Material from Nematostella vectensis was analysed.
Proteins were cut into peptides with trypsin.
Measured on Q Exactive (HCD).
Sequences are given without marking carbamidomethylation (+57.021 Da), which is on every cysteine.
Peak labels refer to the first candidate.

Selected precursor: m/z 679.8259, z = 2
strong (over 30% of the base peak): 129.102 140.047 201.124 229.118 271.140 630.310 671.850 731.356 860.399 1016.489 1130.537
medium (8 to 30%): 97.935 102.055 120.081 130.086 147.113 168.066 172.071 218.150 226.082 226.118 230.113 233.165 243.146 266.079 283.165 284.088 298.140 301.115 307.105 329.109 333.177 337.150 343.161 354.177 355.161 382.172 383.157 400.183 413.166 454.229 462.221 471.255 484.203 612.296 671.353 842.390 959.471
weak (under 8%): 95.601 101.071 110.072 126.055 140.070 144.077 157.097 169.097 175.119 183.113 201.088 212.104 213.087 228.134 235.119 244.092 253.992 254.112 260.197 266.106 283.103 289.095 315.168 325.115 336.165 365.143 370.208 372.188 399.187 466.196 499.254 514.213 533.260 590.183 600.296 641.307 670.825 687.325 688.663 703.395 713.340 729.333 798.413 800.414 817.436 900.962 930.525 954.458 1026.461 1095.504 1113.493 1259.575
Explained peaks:
147.113 y1 +K
218.150 y2 +A
333.177 y3 +D
462.221 y4 +E
533.260 y5 +A
630.310 y6 +P
731.356 y7 +T
860.399 y8 +E
959.471 y9 +V
1016.489 y10 +G
1130.537 y11 +N
1259.575 y12 +E
229.118 b2 +VE
343.161 b3 +N
400.183 b4 +G
499.254 b5 +V
129.102 y1-H2O
130.086 y1-NH3
612.296 y6-H2O
713.340 y7-H2O
842.390 y8-H2O
382.172 b4-H2O
383.157 b4-NH3
201.124 a2
315.168 a3
372.188 a4
471.255 a5
670.825 prec-H2O++
144.077 internal NG-CO
157.097 internal GV
169.097 internal PA
172.071 internal NG
201.088 internal AE
226.082 internal EN-H2O
244.092 internal EN
271.140 internal NGV
283.103 internal ENG-H2O
298.140 internal PAE
301.115 internal ENG
399.187 internal ETPA
413.166 internal PAED
484.203 internal PAEDA
102.055 imm. E
Call: VENGVETPAEDAK - very high
Calculated mass: 1357.6361 Da
Precursor error: +0.8 ppm
Matched intensity: 68%
Protein match: Perilipin (NEMVEDRAFT_v1g237612, A7SZB9)
Location: 12-24
Residues the ladder does not order: none